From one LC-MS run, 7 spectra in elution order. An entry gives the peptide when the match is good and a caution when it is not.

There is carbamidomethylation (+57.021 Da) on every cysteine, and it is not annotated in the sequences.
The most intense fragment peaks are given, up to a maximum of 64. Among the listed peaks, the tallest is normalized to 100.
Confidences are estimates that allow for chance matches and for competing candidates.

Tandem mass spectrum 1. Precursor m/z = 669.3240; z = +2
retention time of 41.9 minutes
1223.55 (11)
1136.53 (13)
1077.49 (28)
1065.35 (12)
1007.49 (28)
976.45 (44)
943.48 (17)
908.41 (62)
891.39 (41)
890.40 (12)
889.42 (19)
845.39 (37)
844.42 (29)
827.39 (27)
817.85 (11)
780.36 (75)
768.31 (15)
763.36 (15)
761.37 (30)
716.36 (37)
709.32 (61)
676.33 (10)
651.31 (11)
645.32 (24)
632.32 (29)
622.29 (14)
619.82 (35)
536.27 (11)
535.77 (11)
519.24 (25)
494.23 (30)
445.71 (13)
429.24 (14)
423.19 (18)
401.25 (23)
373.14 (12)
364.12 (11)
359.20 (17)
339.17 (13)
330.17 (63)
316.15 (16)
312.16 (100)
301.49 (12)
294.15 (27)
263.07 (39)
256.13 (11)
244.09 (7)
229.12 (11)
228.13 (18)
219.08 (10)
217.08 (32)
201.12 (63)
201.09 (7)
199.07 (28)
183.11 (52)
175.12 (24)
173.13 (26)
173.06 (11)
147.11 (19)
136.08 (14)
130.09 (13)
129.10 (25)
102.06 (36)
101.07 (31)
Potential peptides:
  LSEVQASQAEM(+15.99)K as its M+1 isotope	99%
Intensity explained: 65%; Source protein: Activating signal cointegrator 1 complex subunit 3 (DHX37, A0A8V0Z9G4); Location: 101-112; Species: Gallus gallus
Matched peaks:
312.16 b3-H2O
780.36 y7
330.17 b3
201.12 b2
908.41 y8
709.32 y6
183.11 b2-H2O
891.39 y8-NH3
716.36 y7-CH4SO
102.06 immonium E
217.08 SE internal
101.07 immonium Q
494.23 y4
844.42 y8-CH4SO
1007.49 y9
199.07 SE-H2O internal
294.15 y2
173.13 a2
129.10 y1-H2O
645.32 y6-CH4SO
147.11 y1
423.19 y3
228.13 VQ internal
943.48 y9-CH4SO
316.15 SEV internal
429.24 b4
622.29 y5
445.71 y8-H2O++
130.09 y1-NH3
1136.53 y10
890.40 y8-H2O
1223.55 y11
229.12 EV internal
201.09 AE internal

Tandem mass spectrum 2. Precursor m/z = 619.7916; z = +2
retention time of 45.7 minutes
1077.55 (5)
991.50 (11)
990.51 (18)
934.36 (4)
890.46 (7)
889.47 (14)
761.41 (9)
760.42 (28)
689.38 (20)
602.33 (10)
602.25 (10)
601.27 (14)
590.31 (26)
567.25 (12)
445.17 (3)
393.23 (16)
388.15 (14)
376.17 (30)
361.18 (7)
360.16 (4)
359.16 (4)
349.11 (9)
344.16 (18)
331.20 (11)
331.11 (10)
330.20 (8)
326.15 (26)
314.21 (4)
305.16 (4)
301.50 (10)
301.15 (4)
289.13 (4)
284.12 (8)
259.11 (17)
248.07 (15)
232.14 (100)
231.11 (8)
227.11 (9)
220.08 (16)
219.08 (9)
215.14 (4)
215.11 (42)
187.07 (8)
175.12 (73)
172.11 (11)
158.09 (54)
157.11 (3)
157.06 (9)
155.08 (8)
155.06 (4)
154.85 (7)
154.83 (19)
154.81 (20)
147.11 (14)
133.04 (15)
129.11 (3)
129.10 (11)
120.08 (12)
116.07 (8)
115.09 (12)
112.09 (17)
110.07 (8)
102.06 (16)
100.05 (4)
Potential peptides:
  CSTEAVGSEGIK as its M+1 isotope	99%
Intensity explained: 23%; Source protein: phosphoinositide 5-phosphatase (INPP5B, A0A8V0YD39); Location: 320-331; Species: Gallus gallus
Matched peaks:
760.42 y8
590.31 y6
689.38 y7
990.51 y10
220.08 a2
102.06 immonium E
133.04 a1
248.07 b2
147.11 y1
889.47 y9
129.10 y1-H2O
331.11 b3-H2O
349.11 b3
1077.55 y11

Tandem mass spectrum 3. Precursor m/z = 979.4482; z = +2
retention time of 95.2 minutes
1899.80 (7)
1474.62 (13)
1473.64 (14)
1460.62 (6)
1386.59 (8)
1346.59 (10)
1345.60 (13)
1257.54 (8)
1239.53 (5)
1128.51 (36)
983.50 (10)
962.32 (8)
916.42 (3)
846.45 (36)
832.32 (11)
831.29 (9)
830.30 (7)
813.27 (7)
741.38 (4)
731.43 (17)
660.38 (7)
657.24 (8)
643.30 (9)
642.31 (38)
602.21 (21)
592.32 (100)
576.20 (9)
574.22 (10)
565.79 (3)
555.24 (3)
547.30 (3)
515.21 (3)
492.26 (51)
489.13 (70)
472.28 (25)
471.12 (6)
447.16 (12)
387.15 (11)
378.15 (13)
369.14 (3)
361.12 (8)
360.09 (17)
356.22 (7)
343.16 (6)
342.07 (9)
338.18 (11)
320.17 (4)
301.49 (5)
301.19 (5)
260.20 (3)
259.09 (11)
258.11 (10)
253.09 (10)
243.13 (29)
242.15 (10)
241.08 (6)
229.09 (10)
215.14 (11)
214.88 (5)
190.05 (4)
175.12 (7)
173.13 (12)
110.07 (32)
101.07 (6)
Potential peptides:
  LELQSEEPDAEEDPDLK as its M+1 isotope	98%
Intensity explained: 18%; Source protein: Transport and Golgi organization protein 1 homolog (MIA3, A0A8V0YZN6); Location: 762-778; Species: Gallus gallus
Matched peaks:
1128.51 y10
243.13 b2
472.28 y4
1473.64 y13
215.14 a2
1386.59 y12
1257.54 y11
356.22 b3
101.07 immonium Q
1239.53 y11-H2O
260.20 y2
916.42 y8

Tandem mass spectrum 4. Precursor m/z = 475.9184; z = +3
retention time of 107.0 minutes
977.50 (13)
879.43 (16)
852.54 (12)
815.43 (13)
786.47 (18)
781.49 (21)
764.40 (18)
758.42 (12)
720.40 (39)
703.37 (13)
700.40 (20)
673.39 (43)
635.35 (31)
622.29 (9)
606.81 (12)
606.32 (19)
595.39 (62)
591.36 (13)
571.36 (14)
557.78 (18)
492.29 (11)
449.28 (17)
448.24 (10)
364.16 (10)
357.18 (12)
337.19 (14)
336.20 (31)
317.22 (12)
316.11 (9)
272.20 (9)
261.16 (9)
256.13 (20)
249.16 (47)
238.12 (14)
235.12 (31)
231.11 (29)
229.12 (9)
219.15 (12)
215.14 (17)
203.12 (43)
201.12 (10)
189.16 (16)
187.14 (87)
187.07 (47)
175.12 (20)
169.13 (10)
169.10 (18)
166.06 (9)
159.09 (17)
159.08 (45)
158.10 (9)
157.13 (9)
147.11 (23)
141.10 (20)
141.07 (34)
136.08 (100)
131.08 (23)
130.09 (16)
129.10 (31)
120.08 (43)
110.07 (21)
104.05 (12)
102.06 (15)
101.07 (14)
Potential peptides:
  TLPHEILEMTNK	75%
  something else	25%
Matched peaks:
187.14 a2
129.10 y1-H2O
131.08 y2++
147.11 y1
110.07 immonium H
557.78 y9++
215.14 b2
130.09 y1-NH3
102.06 immonium E
238.12 y4-H2O++
337.19 b6-H2O++
977.50 y8
104.05 immonium M
261.16 y2
622.29 y5

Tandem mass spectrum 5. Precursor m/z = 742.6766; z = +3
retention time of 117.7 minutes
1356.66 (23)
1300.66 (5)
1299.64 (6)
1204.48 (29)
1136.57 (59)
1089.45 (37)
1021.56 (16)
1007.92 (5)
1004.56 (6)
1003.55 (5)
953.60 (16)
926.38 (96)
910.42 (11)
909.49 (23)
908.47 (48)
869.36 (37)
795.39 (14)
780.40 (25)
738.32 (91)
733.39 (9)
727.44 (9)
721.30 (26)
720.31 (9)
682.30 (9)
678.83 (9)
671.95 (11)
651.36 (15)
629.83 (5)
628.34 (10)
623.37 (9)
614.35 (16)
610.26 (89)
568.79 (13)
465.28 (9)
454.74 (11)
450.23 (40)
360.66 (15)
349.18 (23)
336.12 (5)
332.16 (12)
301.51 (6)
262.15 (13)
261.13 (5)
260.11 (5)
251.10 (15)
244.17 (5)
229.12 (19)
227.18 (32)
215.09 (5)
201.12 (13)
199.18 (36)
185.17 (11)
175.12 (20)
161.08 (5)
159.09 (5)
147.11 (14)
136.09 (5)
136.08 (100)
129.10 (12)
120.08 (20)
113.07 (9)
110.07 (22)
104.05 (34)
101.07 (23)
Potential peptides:
  LLTHWEQIDYGMQCTSSR as its M+1 isotope	99%
Intensity explained: 80%; Source protein: ORM1-like protein 2 (ORMDL2, Q5ZIU0); Location: 82-99; Species: Gallus gallus
Matched peaks:
136.08 immonium Y
926.38 y8
738.32 y6
610.26 y5
1136.57 b9
908.47 b7
450.23 y4
869.36 y7
1089.45 y9
199.18 a2
104.05 immonium M
227.18 b2
1204.48 y10
721.30 y6-NH3
780.40 b6
349.18 y3
101.07 immonium Q
1356.66 b11
110.07 immonium H
175.12 y1
229.12 ID internal
1021.56 b8
360.66 y6-H2O++
651.36 b5
201.12 ID-CO internal
568.79 b9++
262.15 y2
454.74 b7++
623.37 a5
465.28 b4
720.31 y6-H2O
678.83 b11++
1004.56 b8-H2O M+1
1299.64 b10
260.11 MQ internal
336.12 DYG internal
1003.55 b8-H2O
159.09 immonium W

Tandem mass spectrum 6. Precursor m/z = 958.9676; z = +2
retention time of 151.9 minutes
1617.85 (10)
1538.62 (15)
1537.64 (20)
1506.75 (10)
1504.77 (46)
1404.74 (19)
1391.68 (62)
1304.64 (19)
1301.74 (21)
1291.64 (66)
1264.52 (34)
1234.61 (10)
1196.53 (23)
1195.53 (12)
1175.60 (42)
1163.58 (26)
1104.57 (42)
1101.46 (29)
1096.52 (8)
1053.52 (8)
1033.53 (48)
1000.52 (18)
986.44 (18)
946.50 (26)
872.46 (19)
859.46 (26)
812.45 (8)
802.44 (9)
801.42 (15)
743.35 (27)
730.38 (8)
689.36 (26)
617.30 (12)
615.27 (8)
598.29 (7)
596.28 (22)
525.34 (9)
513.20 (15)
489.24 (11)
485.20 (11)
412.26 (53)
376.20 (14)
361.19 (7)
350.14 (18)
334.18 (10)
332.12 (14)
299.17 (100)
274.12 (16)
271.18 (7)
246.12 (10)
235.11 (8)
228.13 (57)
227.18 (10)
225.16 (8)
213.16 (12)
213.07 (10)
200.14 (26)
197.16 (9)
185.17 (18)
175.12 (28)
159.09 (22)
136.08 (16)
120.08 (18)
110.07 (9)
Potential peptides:
  N(+0.98)SFYIGAYQAAINEAQR	90%
Error: +7.4 ppm; Intensity explained: 31%; Source protein: Coatomer subunit epsilon (COPE, Q5ZIK9); Location: 24-40; Species: Gallus gallus
Matched peaks:
299.17 AIN internal
1291.64 y12
175.12 y1
1163.58 y10
1404.74 y13
872.46 y8
1000.52 y9
120.08 immonium F
350.14 b3
136.08 immonium Y
801.42 y7
513.20 b4
332.12 b3-H2O
617.30 y5
485.20 a4
334.18 YIG internal
1234.61 y11
730.38 y6

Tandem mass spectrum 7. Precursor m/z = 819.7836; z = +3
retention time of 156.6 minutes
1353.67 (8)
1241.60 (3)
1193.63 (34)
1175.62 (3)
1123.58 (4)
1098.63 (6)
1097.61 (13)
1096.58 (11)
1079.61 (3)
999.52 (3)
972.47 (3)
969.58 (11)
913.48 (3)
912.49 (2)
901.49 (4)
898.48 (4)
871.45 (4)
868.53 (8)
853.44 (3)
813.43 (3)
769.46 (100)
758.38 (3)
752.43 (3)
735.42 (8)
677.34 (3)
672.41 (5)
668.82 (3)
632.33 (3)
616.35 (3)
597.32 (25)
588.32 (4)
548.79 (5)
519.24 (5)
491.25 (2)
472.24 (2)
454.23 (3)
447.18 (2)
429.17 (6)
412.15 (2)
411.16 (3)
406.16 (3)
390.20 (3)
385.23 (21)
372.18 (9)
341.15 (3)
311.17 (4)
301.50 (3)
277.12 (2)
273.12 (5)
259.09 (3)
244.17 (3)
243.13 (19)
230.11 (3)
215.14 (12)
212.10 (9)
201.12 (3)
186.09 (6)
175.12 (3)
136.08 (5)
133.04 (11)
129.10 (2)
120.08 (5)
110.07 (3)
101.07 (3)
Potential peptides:
  ANSSSPLTLGTTEVQTVPPTVLSR as its M+2 isotope	90%
Intensity explained: 50%; Source protein: 5'-(N(7)-methylguanosine 5'-triphospho)-[mRNA] hydrolase (DCP1A, A0A1D5PQ74); Location: 521-544; Species: Gallus gallus
Matched peaks:
769.46 y7
385.23 y7++
1097.61 y10
215.14 LT internal
969.58 y9
212.10 QT-H2O internal
868.53 y8
186.09 b2
429.17 b5-H2O
672.41 y6
273.12 b3
871.45 b9
752.43 y7-NH3
813.43 precursor-NH3+++
101.07 immonium Q
1079.61 y10-H2O
230.11 QT internal
853.44 b9-H2O
201.12 TV internal
758.38 b8
175.12 y1
1241.60 b13-H2O
447.18 b5

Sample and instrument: The sample: organism: Gallus gallus; fraction: high-pH fraction 7. The digesting enzyme was trypsin. Recorded with HCD fragmentation (instrument: Q Exactive).